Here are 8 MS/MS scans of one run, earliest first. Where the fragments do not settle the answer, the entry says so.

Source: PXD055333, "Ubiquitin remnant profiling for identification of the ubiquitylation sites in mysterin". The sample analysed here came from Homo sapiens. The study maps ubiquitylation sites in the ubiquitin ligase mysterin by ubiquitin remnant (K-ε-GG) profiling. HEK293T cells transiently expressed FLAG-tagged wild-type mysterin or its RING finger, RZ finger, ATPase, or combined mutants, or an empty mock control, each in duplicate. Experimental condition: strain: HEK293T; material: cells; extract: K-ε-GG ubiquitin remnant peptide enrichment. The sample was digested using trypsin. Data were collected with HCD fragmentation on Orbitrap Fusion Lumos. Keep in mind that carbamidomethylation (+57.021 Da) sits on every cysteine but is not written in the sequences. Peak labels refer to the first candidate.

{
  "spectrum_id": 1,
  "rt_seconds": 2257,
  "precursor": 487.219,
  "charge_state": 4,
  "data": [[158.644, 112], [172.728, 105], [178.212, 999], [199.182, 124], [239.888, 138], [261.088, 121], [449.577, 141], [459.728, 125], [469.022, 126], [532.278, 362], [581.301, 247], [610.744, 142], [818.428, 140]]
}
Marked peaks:
532.278 → y4
261.088 → b2 +ME
Likeliest peptide: MEESHQEATEK[GG]EVER, probability 0.55 / another sequence or form, probability 0.45

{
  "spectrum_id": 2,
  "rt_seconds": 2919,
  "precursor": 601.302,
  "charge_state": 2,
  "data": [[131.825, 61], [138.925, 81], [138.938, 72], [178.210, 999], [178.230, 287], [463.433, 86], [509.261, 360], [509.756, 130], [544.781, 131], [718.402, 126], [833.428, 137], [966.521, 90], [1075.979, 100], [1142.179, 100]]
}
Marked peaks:
718.402 → y5
833.428 → y6 +D
509.261 → y8++ +PS
544.781 → y9++ +A
Likeliest peptide: [Acetyl]-AAPSDGFK[GG]PR, probability 0.90

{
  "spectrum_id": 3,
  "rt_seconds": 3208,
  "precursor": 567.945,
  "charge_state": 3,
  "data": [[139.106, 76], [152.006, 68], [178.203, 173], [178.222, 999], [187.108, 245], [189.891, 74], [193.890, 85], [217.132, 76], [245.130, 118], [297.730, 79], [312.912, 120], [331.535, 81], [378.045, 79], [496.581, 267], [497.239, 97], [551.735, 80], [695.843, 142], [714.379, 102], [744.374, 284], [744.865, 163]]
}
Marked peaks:
695.843 → y10++
744.374 → y11++ +P
496.581 → y11+++
187.108 → a2
Likeliest peptide: DVPFQVKCVACHK[GG], probability 0.30 / DVPFQVK[GG]CVACHK, probability 0.30 / another sequence or form, probability 0.40
These differ only in where the modification sits.

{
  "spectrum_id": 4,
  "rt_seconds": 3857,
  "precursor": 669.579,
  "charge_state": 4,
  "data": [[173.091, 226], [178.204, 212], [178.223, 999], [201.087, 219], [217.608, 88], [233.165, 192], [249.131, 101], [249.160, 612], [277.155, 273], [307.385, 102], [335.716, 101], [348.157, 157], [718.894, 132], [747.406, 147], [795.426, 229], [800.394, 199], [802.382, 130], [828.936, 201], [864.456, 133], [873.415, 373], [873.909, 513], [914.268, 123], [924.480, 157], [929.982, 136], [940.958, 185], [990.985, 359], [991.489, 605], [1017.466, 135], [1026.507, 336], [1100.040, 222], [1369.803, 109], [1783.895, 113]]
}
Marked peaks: no assignments
Likeliest peptide: no reliable match

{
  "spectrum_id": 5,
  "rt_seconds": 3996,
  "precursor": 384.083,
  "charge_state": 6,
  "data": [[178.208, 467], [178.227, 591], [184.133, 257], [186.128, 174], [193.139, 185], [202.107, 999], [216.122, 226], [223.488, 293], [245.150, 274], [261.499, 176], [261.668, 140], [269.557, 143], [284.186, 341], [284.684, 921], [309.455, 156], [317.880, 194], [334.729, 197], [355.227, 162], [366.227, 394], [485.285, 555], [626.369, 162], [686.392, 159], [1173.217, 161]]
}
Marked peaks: no assignments
Likeliest peptide: unknown

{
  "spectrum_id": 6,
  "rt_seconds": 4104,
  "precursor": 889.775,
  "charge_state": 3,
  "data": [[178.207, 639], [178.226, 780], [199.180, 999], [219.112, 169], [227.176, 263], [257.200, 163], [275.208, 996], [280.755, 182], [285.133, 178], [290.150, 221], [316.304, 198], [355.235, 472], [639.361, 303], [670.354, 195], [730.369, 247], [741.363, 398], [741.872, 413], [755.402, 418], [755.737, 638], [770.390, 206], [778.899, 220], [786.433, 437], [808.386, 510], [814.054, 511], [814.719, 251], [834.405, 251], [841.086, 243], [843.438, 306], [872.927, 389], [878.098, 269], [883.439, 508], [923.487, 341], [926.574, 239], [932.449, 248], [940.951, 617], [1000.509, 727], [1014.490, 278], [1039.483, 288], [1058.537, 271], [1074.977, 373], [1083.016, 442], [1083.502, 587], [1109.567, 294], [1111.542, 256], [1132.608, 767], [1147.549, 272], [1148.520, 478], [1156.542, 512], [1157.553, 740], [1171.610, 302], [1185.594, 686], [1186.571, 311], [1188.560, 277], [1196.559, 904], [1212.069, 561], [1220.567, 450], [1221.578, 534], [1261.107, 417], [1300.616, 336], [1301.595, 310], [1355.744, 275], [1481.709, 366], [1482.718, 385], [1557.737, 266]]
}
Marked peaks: no assignments
Likeliest peptide: no peptide assigned
Some peaks fit a peptide that may have been co-isolated: LIQFHFHWGSLDGQGSEHTVDKK (3+), giving b2 227.176, y2 275.208, b3 355.235, b5 639.361, b6 786.433, b7 923.487, y9 1000.509, b8 1109.567, y12 1300.616

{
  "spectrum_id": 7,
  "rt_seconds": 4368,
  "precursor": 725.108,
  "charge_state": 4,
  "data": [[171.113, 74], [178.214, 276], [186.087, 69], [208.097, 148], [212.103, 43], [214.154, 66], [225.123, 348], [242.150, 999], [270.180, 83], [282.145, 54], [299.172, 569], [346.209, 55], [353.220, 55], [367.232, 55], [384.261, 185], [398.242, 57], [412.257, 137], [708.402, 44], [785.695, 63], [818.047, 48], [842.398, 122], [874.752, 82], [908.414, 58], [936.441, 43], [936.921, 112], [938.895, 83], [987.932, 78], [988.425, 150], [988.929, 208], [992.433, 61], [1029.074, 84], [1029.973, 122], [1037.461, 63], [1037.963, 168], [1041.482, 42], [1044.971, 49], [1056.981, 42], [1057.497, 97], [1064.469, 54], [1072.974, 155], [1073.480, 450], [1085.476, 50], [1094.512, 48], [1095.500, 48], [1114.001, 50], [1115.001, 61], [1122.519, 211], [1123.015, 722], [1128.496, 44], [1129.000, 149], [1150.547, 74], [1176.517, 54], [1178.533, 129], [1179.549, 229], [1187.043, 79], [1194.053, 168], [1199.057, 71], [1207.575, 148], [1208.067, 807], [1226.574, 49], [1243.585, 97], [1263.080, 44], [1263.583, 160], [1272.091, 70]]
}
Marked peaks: no assignments
Likeliest peptide: none found

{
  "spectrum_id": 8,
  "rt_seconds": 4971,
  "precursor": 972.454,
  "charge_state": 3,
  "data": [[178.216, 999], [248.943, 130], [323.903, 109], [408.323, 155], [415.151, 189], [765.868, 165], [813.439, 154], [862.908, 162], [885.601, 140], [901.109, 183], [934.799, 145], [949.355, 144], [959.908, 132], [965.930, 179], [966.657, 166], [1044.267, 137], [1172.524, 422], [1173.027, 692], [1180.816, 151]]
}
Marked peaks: no assignments
Likeliest peptide: none found